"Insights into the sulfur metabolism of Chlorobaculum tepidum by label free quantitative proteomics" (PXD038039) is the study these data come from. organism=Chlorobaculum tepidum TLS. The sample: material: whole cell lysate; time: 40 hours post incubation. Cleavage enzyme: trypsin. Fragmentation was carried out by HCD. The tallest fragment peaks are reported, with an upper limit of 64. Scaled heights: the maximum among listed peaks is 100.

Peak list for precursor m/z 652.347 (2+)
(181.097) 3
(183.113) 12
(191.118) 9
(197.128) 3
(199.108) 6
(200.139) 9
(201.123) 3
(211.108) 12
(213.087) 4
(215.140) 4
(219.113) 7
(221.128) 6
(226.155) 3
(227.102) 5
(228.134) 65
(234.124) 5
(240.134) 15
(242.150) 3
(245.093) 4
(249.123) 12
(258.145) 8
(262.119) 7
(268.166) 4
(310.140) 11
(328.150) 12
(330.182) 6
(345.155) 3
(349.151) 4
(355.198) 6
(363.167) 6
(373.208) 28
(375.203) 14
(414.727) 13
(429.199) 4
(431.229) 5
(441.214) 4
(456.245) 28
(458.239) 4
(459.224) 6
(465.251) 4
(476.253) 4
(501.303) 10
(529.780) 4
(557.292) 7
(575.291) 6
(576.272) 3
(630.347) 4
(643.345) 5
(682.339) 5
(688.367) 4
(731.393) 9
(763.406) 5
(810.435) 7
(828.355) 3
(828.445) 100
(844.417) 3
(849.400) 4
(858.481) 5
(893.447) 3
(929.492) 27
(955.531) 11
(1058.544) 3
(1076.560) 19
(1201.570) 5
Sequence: LNFTPTEKPEK, probability 99%
Molecular formula: C59H94N14O19 | Calculated monoisotopic mass: 1302.6820 Da | Cleavages seen: 7 of 10 | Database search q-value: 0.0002 | Source protein: Uncharacterized protein (CT1900, Q8KB89) | Protein positions: 338-348 | Organism: Chlorobaculum tepidum | Peptide ends: one end was not made by the enzyme
Peak annotations: [(373.21, "y3"), (501.30, "y4"), (630.35, "y5"), (731.39, "y6"), (828.45, "y7"), (414.73, "y7^2"), (929.49, "y8"), (465.25, "y8^2"), (1076.56, "y9"), (228.13, "b2"), (375.20, "b3"), (476.25, "b4"), (258.15, "y2-H2O"), (355.20, "y3-H2O"), (810.44, "y7-H2O"), (456.25, "y8-H2O^2"), (1058.54, "y9-H2O"), (529.78, "y9-H2O^2"), (211.11, "b2-NH3"), (458.24, "b4-H2O"), (459.22, "b4-NH3"), (200.14, "a2"), (643.35, "p-H2O^2"), (181.10, "internal TP-H2O"), (199.11, "internal TP"), (221.13, "internal FT-CO"), (226.16, "internal KP"), (227.10, "internal PE"), (234.12, "internal NF-CO"), (249.12, "internal FT"), (262.12, "internal NF"), (310.14, "internal PTE-H2O"), (328.15, "internal PTE"), (345.16, "internal NFT-H2O"), (363.17, "internal NFT"), (429.20, "internal TPTE"), (682.34, "internal PTEKPE")]